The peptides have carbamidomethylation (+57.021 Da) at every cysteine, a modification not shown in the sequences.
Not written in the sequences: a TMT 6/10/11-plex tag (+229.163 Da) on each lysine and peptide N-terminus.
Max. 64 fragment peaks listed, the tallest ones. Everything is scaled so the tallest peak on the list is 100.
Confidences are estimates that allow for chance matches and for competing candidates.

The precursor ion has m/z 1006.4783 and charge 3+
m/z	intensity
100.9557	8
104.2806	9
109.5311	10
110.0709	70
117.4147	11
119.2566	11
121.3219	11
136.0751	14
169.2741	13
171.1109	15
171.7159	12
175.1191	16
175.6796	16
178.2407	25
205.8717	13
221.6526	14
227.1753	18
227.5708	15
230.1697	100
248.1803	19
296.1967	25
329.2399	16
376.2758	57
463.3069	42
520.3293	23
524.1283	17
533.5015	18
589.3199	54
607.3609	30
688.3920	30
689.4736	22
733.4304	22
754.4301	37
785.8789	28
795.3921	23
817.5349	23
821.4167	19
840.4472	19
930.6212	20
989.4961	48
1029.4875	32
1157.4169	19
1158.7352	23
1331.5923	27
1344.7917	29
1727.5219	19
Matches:
- DMLVWDTPYHTVWDCDFSSGK [good]
Modified residues: only the fixed ones; Explained intensity: 46%; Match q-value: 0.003; From protein: Acetyl-coenzyme A synthetase (ACSS1, A0ABI7VY41); Residues: 142-162; Organism: Felis catus; Residues the ladder does not order: D1-L3, W5-D6, T7-D14, C15-D16, S19-G20
Fragment matches:
376.2758,y1
520.3293,y3
607.3609,y4
754.4301,y5
1029.4875,y7
589.3199,b3
688.3920,b4
989.4961,b6
785.8789,b11-H2O++
110.0709,imm H
136.0751,imm Y
230.1697,tag ion

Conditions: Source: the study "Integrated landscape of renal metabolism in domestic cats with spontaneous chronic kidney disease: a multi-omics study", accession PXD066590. The sample derives from Felis catus. Sample conditions: material: kidney cortex. The sample was digested using trypsin. The spectra were recorded on Orbitrap Fusion Lumos.